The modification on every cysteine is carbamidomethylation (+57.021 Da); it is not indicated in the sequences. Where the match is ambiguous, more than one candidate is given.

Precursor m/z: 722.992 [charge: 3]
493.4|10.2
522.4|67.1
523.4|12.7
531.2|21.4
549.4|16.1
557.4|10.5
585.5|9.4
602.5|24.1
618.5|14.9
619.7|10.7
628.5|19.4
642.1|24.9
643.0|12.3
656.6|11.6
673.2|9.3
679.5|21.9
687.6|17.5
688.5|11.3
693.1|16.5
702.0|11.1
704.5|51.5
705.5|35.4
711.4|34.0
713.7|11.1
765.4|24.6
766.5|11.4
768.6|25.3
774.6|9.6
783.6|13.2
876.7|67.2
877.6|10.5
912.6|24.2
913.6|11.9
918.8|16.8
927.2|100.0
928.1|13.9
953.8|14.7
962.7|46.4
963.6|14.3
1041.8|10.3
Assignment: GGEATSENHDKEFYQEIGR (confident)
Formula: C91H135N27O35
Theoretical neutral mass: 2165.9614 Da
Matched intensity: 48%
Bonds covered: 10 of 18
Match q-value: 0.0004
Species: Bacillus subtilis
Residues the ladder does not order: G1-E3, S6-E7, H9-D10, Q15-R19
Peak assignments:
585.5 y9^2
602.5 y5
628.5 b12^2
702.0 b13^2
711.4 y11^2
765.4 y6
766.5 y6 iso1
768.6 y12^2
783.6 b14^2
876.7 y14^2
912.6 y7
913.6 y7 iso1
927.2 y15^2
962.7 y16^2
1041.8 y8

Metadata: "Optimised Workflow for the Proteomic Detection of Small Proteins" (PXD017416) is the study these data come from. Origin (species): Bacillus subtilis subsp. subtilis str. 168. Experimental condition: strain: 168 trp+; material: cells (intracellular proteins); extract: Arg-C digest; method: LTQ Orbitrap Elite, CID. Note that fragmentation was by CID. Expect fragment mass errors of up to 0.5 m/z.